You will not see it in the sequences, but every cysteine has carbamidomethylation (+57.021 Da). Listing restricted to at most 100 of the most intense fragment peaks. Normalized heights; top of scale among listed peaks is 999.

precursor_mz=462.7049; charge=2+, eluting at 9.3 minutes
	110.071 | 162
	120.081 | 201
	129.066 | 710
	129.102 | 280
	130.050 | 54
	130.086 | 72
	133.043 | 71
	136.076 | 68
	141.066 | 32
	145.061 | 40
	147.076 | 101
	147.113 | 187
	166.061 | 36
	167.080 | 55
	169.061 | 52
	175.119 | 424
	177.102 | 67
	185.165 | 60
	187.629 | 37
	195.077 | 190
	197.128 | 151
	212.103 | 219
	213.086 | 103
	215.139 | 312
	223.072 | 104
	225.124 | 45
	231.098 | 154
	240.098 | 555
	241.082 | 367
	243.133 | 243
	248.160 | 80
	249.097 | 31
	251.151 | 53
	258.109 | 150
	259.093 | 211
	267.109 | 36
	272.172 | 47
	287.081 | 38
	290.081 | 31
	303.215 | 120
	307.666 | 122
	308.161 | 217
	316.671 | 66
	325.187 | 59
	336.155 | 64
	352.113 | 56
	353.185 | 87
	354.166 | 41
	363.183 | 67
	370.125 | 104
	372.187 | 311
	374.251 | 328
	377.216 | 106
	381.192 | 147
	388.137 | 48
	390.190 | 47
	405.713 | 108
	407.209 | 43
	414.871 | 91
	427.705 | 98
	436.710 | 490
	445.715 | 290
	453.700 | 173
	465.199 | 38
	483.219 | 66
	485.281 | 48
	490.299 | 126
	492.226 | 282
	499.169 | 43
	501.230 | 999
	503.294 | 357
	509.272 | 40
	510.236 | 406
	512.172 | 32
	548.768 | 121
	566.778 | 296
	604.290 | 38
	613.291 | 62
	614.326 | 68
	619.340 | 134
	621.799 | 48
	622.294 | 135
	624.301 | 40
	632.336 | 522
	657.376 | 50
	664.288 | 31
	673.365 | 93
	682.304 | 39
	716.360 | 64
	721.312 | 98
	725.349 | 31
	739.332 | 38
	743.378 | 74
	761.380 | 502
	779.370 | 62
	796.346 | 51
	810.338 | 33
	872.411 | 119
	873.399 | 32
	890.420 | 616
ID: QGDDNFTK 90%
Elemental formula: C38H57N11O16
Calculated mass: 923.3985 Da
Intensity explained: 10%
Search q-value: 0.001
Source protein: Protein FAM114A2 (Fam114a2, Q8VE88)
Location: 300-307
Protein's organism: Mus musculus
Order not fixed by the main ion series: N5-F6
Peak labels: 129.102: y1-H2O, 120.081: immonium F, 147.113: y1, 453.700: precursor-H2O++, 377.216: y3-H2O, 721.312: y6-H2O, 248.160: y2, 130.086: y1-NH3, 169.061: b2-NH3, 796.346: y7, 509.272: y4, 624.301: y5, 739.332: y6, 512.172: b5-H2O

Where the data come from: The sample comes from Mus musculus. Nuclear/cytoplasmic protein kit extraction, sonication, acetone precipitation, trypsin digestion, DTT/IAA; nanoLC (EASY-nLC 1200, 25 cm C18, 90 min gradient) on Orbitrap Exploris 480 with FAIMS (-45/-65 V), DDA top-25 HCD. Experimental condition: material: primary myoblasts; genotype: floxed control (Tnf flox); time: 2 days differentiation; extract: cytoplasmic protein fraction. The digest was prepared with trypsin. Measured on Orbitrap Exploris 480 (HCD).